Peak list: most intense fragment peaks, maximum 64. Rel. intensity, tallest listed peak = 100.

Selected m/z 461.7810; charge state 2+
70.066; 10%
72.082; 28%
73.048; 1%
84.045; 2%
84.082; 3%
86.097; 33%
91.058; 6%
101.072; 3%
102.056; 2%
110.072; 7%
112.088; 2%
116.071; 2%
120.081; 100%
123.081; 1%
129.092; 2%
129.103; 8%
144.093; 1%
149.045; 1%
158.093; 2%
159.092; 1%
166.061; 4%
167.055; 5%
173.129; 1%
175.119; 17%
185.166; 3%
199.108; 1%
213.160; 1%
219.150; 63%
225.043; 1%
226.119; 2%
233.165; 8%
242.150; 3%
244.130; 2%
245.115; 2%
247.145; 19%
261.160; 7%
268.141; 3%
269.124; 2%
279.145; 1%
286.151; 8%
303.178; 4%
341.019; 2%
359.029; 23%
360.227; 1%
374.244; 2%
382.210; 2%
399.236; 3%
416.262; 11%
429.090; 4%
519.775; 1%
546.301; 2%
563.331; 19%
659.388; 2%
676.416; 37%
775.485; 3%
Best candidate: FVLFLQR
Certainty: 0.99
Competing matches: none
Mods: none
Mass error: +4.1 ppm
Explained intensity: 79%
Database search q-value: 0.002
Specificity: one end was not made by the enzyme
Stretches of unproven order: none
Assignments: {"Imm-V": 72.082, "Imm-Q-17": 84.045, "Imm-L/I": 86.097, "Imm-Q": 101.072, "Imm-R-17": 112.088, "Imm-F": 120.081, "y1-17": 158.093, "y1": 175.119, "internal-VL-28": 185.166, "internal-VL": 213.160, "a2": 219.150, "internal-LF-28": 233.165, "internal-LQ": 242.150, "b2": 247.145, "internal-LF": 261.160, "y2-17": 286.151, "y2": 303.178, "b3": 360.227, "internal-LFL": 374.244, "y3-17": 399.236, "y3": 416.262, "y4-17": 546.301, "y4": 563.331, "y5-17": 659.388, "y5": 676.416, "y6": 775.485}

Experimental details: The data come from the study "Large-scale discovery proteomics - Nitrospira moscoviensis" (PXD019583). In terms of species, the sample is from Nitrospira moscoviensis. Sample conditions: strain: M-1; genome: NZ_CP011801.1; material: cells; medium: NOB mineral salts medium with nitrite; setting: membrane bioreactor, steady state; extract: membrane protein fraction (DDM solubilised). Enzyme used for proteolysis: trypsin. Instrument | Q Exactive.